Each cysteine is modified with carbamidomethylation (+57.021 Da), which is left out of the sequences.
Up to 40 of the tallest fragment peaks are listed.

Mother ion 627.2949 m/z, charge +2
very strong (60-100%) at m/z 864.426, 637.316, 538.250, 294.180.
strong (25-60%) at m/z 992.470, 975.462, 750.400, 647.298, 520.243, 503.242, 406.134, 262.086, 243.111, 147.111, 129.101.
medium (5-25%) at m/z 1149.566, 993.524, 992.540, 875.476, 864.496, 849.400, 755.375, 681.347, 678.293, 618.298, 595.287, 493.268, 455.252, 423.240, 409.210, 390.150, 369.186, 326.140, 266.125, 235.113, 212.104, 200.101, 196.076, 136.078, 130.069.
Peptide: NM(ox)QNLVEDFK
How sure: 99%
Other contenders: none close
Modifications: oxidation on M2; Elemental formula: C53H84N14O19S; Calculated mass: 1252.5758 Da; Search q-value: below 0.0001
Peaks accounted for: {"129.101": "y(1)-H2O", "147.111": "y(1)", "262.086": "b(2)", "294.180": "y(2)", "390.150": "b(3)", "409.210": "y(3)", "520.243": "y(4)-H2O", "538.250": "y(4)", "618.298": "precursor-H2O++", "637.316": "y(5)", "750.400": "y(6)", "975.462": "y(8)-NH3"}

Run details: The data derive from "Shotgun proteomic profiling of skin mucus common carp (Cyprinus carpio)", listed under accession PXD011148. Material from Cyprinus carpio was analysed. Sample conditions: material: skin mucus; treatment: Ichthyophthirius multifiliis exposure by cohabitation; time: 1 day post-exposure; group: exposed 1 day. Proteolytic enzyme: trypsin. Data acquired on TripleTOF 5600.